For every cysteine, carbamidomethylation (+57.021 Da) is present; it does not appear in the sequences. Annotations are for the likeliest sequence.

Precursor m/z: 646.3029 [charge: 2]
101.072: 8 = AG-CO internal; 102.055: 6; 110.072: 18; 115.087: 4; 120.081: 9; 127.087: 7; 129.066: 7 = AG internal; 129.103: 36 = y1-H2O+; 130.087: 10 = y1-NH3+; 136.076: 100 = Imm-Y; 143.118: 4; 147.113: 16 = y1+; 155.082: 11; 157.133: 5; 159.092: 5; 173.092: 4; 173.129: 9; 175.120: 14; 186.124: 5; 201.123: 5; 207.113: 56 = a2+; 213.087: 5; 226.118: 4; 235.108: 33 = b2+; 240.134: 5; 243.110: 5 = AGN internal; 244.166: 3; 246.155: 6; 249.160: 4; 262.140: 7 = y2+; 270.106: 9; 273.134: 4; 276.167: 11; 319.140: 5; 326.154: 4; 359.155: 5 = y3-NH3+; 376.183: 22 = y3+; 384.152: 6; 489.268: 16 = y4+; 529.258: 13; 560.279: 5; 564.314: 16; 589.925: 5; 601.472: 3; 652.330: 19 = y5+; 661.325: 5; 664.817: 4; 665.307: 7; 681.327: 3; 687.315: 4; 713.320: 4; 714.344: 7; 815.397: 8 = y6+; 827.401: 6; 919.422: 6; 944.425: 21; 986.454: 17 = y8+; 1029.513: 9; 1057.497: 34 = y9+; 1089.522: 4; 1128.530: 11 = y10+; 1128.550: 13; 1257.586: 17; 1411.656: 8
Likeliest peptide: YAAGNYYINDK
Conf.: 0.99
Modified residues: none
Precursor mass error: +2.5 ppm
Backbone bonds with an ion: 9 of 10
Protein match: Multifunctional fusion protein (Tb10.70.4280, Q38BS5)
Precursor neutral mass: 1290.591 Da
Stretches of unproven order: G4-N5

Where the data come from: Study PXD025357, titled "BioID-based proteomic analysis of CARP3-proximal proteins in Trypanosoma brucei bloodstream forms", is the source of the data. Origin (species): Trypanosoma brucei. Sample conditions: material: cells; time: bloodstream form. Enzymatic digestion was performed using trypsin. Data were collected on Q Exactive. Charge deconvolution was applied to those fragments whose charge was readable.